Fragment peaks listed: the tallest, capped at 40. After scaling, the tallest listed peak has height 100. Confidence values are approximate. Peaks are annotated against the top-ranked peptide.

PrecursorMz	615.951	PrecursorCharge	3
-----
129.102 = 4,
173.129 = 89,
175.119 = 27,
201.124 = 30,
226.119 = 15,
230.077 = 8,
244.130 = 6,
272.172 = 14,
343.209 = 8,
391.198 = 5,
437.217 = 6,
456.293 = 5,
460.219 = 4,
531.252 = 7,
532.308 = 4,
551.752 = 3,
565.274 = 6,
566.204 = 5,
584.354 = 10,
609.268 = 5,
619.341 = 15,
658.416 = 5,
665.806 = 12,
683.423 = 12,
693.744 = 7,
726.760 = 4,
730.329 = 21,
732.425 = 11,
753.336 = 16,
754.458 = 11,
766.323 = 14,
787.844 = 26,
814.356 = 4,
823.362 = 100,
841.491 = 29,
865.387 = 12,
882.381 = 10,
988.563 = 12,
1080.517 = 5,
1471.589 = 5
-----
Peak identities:
823.362 y14++
173.129 a2
201.124 b2
175.119 y1
787.844 y13++
730.329 y12++
753.336 y6
766.323 b7
665.806 y11++
865.387 b8
882.381 y7
565.274 y4
437.217 y3
1080.517 y9
609.268 y10++
814.356 y14-H2O++
Potential peptides: {"SLADELDVVEGMQFDR plus a sodium ion in place of a proton (+21.982 Da), site not determined": "very likely"}
Observed mass: 1844.831 Da

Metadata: The sample was prepared from Burkholderia sp. H5.7(2011). Conditions of this sample: strain: SRS-46; genome: SAMN08567954; material: cells; treatment: untreated (no uranium); dose: 0 µM uranium; time: 1 day; medium: 4 M medium with 0.04% yeast extract. Digestion protease: trypsin. Instrument used: Q Exactive.